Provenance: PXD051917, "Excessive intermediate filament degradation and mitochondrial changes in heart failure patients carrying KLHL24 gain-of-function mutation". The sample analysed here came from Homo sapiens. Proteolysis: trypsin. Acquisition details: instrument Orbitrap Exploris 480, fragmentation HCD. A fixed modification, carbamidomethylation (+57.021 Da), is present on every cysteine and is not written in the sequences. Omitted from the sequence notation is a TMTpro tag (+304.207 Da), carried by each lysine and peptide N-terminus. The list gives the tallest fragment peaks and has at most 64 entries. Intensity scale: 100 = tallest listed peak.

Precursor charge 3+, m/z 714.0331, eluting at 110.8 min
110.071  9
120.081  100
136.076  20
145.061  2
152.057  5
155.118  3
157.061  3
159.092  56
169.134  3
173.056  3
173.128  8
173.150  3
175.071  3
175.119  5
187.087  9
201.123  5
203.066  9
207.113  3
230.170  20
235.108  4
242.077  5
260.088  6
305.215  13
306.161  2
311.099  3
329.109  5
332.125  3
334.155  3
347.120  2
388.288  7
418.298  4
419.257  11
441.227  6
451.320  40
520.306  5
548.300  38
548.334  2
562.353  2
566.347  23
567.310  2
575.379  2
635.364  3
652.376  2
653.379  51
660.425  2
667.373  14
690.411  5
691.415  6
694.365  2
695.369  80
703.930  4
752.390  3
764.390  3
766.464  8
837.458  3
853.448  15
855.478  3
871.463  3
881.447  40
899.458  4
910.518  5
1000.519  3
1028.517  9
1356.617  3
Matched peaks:
| m/z | ion |
|---|---|
| 451.320 | y1 |
| 566.347 | y2 |
| 653.379 | y3 |
| 766.464 | y4 |
| 910.518 | y6 |
| 419.257 | b1 |
| 548.300 | b2 |
| 695.369 | b3 |
| 881.447 | b4 |
| 1028.517 | b5 |
| 548.334 | y2-H2O |
| 635.364 | y3-H2O |
| 1356.617 | b9-H2O |
| 520.306 | a2 |
| 667.373 | a3 |
| 853.448 | a4 |
| 1000.519 | a5 |
| 145.061 | internal-GS |
| 173.056 | internal-DG |
| 173.128 | internal-SL-CO |
| 175.071 | internal-SD-CO |
| 201.123 | internal-SL |
| 203.066 | internal-SD |
| 207.113 | internal-FS-CO |
| 235.108 | internal-FS |
| 242.077 | internal-SDG-H2O |
| 260.088 | internal-SDG |
| 306.161 | internal-FW-CO |
| 334.155 | internal-FW |
| 347.120 | internal-SDGS |
| 120.081 | immonium F |
| 159.092 | immonium W |
| 305.215 | cleaved tag |
Leading candidate: NEFWFSDGSLSDK (99%)
Chemical formula: C85[13C]14H144N18[15N]4O30 | Precursor error: +0.2 ppm | Share of listed intensity explained: 79% | Cleavages seen: 10 of 12 | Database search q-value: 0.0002 | Taxon: Homo sapiens | Order taken from the database: S6-D7, G8-S9